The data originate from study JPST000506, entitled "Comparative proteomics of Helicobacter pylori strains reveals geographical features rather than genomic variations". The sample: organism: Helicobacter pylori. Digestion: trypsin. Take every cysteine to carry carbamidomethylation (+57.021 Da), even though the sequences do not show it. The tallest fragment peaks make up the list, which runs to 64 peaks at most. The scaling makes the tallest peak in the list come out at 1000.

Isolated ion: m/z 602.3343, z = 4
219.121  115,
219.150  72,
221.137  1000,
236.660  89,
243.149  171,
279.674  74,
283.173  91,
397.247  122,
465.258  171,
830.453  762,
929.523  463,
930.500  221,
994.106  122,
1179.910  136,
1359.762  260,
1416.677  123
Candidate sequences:
* GLNNIYTATVLAFVVGAQEAAKR, 60%
Observed mass: 2405.308 Da
Fragment matches:
830.453 y8
929.523 y9
1359.762 y13
465.258 y9++